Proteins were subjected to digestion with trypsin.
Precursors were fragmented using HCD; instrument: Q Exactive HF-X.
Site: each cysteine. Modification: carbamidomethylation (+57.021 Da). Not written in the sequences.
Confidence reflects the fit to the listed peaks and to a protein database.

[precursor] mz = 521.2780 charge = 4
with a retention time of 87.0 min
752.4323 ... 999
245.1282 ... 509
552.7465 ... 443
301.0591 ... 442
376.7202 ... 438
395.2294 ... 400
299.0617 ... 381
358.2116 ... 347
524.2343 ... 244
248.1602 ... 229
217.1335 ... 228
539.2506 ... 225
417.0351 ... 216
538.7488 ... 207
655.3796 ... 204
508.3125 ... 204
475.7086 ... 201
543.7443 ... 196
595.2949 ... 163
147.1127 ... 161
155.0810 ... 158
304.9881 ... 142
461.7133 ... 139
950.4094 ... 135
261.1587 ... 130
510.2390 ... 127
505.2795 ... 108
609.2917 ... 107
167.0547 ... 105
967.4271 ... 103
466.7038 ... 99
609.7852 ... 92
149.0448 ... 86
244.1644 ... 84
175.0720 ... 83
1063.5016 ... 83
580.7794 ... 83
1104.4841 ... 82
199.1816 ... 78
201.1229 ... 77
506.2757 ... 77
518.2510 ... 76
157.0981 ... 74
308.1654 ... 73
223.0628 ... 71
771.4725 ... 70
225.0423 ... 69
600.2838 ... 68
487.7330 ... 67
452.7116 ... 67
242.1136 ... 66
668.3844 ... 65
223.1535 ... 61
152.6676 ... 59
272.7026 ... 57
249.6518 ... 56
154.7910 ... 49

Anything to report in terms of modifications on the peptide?
Negative.

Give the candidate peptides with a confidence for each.
GPSSEAMHLGHLIPFIFTK 99%

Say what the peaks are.
mz,ion
147.11,y1
248.16,y2
395.23,y3
508.31,y4
655.38,y5
752.43,y6
376.72,y6^2+
155.08,b2
242.11,b3
967.43,b10
1104.48,b11
552.75,b11^2+
609.29,b12^2+
543.74,b11-H2O^2+
600.28,b12-H2O^2+
358.21,internal IPF
505.28,internal PFIF

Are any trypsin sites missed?
Zero.